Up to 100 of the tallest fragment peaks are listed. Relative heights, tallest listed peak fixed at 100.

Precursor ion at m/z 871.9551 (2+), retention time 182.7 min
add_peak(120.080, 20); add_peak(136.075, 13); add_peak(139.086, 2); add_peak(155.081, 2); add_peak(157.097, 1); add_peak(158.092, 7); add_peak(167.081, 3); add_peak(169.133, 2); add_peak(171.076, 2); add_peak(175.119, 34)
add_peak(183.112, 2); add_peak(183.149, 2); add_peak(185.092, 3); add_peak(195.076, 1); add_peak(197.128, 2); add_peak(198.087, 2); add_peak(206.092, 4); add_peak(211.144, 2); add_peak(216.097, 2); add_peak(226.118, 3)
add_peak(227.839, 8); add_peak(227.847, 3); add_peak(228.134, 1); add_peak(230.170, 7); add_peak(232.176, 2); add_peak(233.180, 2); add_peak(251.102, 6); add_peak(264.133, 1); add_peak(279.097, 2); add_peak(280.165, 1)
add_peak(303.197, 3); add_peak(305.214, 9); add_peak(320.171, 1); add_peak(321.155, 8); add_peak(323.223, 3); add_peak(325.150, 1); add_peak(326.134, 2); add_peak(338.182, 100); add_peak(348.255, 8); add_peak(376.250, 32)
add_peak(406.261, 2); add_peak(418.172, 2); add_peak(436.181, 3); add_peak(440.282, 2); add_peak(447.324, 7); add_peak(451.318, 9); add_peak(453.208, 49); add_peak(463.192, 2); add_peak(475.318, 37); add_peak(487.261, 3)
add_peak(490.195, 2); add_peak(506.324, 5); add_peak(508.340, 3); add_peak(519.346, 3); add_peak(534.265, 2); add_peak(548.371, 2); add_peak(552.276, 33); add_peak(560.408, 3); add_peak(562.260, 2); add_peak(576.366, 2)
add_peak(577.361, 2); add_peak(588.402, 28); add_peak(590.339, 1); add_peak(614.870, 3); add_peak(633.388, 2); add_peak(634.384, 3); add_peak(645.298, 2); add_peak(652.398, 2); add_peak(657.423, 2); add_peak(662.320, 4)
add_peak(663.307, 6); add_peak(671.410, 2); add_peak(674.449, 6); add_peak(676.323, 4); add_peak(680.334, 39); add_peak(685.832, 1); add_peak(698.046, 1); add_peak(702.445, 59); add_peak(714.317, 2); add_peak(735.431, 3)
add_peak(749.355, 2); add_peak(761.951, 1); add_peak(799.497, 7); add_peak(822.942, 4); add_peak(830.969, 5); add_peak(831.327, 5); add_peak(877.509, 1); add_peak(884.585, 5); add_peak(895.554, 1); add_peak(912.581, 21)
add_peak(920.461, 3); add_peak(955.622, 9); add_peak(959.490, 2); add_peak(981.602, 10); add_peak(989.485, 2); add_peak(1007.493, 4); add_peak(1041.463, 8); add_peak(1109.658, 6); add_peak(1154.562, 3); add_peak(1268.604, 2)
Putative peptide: (tmtpro)-AVLNPLC(triox)QVDYR
Certainty: highly likely, 90%
Could also be: -
Monoisotopic mass: 1741.8994 Da; Precursor mass error: -2.1 ppm; Explained intensity: 73%; Bonds covered: 11 of 11; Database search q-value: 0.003; Precursor neutral mass: 1741.896 Da; Residues the ladder does not order: none
Marked peaks: 136.075 is Imm-Y | 158.092 is y1-NH3 | 175.119 is y1 | 183.149 is internal PL-CO | 211.144 is internal PL | 228.134 is internal LN | 251.102 is internal DY-CO | 279.097 is internal DY | 305.214 is cleaved tag | 320.171 is y2-H2O | 321.155 is y2-NH3 | 338.182 is y2 | 348.255 is a1 | 376.250 is b1 | 436.181 is y3-NH3 | 447.324 is a2 | 453.208 is y3 | 475.318 is b2 | 490.195 is internal PLC(triox)Q | 534.265 is y4-H2O | 552.276 is y4 | 560.408 is a3 | 588.402 is b3 | 662.320 is y5-H2O | 663.307 is y5-NH3 | 674.449 is a4 | 680.334 is y5 | 702.445 is b4 | 799.497 is b5 | 831.327 is y6 | 884.585 is a6 | 895.554 is b6-NH3 | 912.581 is b6 | 1041.463 is y8

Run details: Sample from Homo sapiens. The study identifies TBK1 phosphorylation targets linked to ALS/FTD by comparing isogenic induced pluripotent stem cell lines with different TBK1 genotypes, both as proliferating stem cells and as induced excitatory neurons. Samples were multiplexed with TMTpro 18-plex labels and analysed by phosphoproteomics normalised to protein abundance. Recorded for this sample: method: TMTpro 18-plex, Orbitrap HCD MS2. The proteins underwent trypsin digestion. Which fragmentation method? HCD.